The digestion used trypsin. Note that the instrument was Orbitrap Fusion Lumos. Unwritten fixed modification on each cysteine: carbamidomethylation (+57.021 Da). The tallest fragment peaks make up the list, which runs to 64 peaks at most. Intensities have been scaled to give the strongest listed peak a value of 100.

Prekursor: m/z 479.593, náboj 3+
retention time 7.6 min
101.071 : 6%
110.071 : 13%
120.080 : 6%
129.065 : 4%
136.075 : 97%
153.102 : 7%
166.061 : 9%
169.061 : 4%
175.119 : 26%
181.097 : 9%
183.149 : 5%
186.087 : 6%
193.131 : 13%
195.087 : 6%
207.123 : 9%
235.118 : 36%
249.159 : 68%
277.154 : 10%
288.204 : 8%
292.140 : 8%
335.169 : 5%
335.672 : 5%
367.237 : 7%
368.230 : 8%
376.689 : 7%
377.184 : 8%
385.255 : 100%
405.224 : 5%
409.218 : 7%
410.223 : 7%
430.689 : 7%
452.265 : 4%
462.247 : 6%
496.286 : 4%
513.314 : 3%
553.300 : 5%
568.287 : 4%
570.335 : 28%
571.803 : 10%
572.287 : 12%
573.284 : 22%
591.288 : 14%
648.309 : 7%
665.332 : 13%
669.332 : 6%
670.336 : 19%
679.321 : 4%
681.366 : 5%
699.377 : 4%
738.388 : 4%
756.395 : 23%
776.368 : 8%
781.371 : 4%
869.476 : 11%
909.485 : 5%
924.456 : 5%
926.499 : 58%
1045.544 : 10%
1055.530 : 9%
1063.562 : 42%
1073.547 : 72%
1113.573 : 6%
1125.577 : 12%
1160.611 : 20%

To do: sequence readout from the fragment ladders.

With m/z 479.593 and charge 3+, the precursor has a neutral mass of 1435.757 Da.

Take water plus a proton (19.018) as the start and read the y series from the C-terminus:
y1 175.119: +156.101 = R
y2 288.204: +113.085 = L/I
y3 385.255: +97.051 = P
y4 513.314: +128.059 = Q
y5 570.335: +57.021 = G
y6 699.377: +129.042 = E
y7 756.395: +57.018 = G
y8 869.476: +113.081 = L/I
y9 926.499: +57.023 = G
y10 1063.562: +137.063 = H
y11 1160.611: +97.049 = P
Last y ion to whole peptide (MH+): 276.15 = maybe L/I + Y; order not shown

b series, reading in from the N-terminus, initial value a proton (1.007):
b2 277.154: +276.147 = maybe L/I + Y; order not shown
b(n) 568.287: +291.133 = maybe Q + Y; order not shown
b(n) 681.366: +113.079 = L/I
b(n) 738.388: +57.022 = G
b(n) 924.456: +186.068 = maybe W, or A + D, or E + G; order not shown

Putting the steps together: <gap 276.147>PHGLGEGQPLR. This is not a full sequence. Leu and Ile weigh the same, so both are written L.

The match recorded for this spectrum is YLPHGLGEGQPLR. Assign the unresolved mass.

The gap of 276.147 is YL, calculated 276.147.
Its calculated mass is 1435.757 Da, and the precursor gives 1435.757.

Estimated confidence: 99%
Annotation: 101.071 immonium Q | 110.071 immonium H | 136.075 immonium Y | 175.119 y1 | 186.087 internal GQ | 193.131 y3++ | 195.087 internal HG | 207.123 internal PH-CO | 235.118 internal PH | 249.159 a2 | 277.154 b2 | 288.204 y2 | 292.140 internal PHG | 368.230 y3-NH3 | 385.255 y3 | 405.224 internal LPHG | 462.247 internal PHGLG | 496.286 y4-NH3 | 513.314 y4 | 568.287 b5 | 570.335 y5 | 571.803 y11-H2O++ | 591.288 internal PHGLGE | 681.366 b6 | 699.377 y6 | 738.388 b7 | 756.395 y7 | 869.476 y8 | 909.485 y9-NH3 | 924.456 b9 | 926.499 y9 | 1045.544 y10-H2O | 1063.562 y10 | 1160.611 y11